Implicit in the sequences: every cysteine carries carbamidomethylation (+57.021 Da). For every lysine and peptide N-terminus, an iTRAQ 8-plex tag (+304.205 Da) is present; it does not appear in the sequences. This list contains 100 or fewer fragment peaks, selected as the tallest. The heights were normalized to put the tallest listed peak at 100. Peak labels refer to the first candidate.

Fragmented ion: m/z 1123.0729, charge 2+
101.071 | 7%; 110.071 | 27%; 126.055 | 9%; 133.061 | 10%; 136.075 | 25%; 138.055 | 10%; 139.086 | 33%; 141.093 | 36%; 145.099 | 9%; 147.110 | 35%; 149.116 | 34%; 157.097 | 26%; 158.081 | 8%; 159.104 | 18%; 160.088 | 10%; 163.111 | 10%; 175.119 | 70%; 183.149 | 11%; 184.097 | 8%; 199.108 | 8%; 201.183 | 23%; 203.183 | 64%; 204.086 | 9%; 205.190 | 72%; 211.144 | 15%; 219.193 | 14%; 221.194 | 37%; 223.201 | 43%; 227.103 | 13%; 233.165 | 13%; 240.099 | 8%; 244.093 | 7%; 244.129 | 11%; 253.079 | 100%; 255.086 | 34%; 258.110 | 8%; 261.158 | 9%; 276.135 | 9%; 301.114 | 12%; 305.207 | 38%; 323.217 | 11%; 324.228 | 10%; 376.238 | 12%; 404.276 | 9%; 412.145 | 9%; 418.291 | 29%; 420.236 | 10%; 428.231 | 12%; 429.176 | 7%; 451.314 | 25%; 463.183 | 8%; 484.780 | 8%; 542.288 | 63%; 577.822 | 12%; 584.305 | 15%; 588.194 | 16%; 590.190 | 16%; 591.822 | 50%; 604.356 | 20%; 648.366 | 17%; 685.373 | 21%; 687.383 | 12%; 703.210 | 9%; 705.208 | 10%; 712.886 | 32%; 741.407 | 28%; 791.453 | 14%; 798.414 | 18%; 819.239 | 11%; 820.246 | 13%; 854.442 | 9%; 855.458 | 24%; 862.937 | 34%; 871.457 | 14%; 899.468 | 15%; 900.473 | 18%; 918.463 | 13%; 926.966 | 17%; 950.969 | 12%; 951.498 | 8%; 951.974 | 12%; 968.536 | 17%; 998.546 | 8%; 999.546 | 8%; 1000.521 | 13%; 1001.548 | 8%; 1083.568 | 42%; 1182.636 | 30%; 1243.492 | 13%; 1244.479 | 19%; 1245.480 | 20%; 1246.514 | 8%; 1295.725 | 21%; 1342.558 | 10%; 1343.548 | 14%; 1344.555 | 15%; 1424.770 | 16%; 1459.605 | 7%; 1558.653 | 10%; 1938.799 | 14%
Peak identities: 133.06 [y1] | 418.29 [b1] | 604.36 [b3] | 741.41 [b4] | 855.46 [b5] | 968.54 [b6] | 1083.57 [b7] | 1182.64 [b8] | 591.82 [b8^2+] | 1295.73 [b9] | 648.37 [b9^2+] | 1424.77 [b10] | 712.89 [b10^2+] | 798.41 [b12^2+] | 862.94 [b13^2+] | 926.97 [b14^2+] | 951.50 [b6-17] | 918.46 [b14-17^2+] | 301.11 [EGN internal] | 101.07 [immonium Q] | 110.07 [immonium H]
Best match: LGEHNIDVLEGNEQFIN - near certain
Formula: C91[13C]7H153N26[15N]O33; Matched intensity: 24%; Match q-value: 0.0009; Observed mass: 2244.131 Da; Cleavage: one end was not made by the enzyme; Order not fixed by the main ion series: G2-E3, G11-N12, F15-I16

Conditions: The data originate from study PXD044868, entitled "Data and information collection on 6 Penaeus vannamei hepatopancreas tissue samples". The sample material stems from Penaeus vannamei. The sample: material: hepatopancreas; treatment: white spot syndrome virus infection; time: 12 h post infection. Peptides were generated by digestion with trypsin. MS instrument: Q Exactive HF.